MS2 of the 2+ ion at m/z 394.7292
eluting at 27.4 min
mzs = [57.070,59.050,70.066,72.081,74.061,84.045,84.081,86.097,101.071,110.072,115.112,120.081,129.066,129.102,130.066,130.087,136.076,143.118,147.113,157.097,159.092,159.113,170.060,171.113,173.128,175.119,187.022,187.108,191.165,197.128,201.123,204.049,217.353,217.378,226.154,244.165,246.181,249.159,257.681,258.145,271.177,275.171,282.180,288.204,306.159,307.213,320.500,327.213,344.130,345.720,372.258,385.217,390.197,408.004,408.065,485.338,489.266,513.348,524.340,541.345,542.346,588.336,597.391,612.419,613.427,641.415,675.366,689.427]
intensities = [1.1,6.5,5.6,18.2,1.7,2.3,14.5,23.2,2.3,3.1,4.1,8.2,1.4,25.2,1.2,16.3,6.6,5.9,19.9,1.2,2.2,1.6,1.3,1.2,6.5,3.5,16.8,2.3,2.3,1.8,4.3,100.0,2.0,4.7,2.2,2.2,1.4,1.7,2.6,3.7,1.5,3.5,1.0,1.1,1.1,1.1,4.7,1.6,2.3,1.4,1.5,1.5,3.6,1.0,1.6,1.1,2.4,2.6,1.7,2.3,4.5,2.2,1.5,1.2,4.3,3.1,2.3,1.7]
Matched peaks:
  72.08 imm V
  84.05 imm Q-NH3
  84.08 imm K-NH3
  86.10 imm L/I
  101.07 imm Q
  129.10 y1-H2O
  130.09 y1-NH3
  147.11 y1
  173.13 a2
  201.12 b2
  258.15 y2-NH3
  275.17 y2
  282.18 b3-H2O
  390.20 y3
  489.27 y4
  588.34 y5
  675.37 y6
ID: LSVVDQK
Match probability: 0.99
Competing matches: none in contention
Elemental formula: C34H61N9O12
Calculated mass: 787.4440 Da
Precursor mass error: -0.2 ppm
Matched intensity: 39%
Backbone bonds with an ion: 6 of 6
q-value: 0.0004
Protein match: Something about silencing protein 10 (Utp3, Q9JI13)
Position in protein: 307-313
Taxon: Mus musculus
Stretches of unproven order: none

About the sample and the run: The sample was obtained from Mus musculus. Protein digestion was performed with trypsin. The instrument was Q Exactive HF-X, and the fragmentation method was HCD.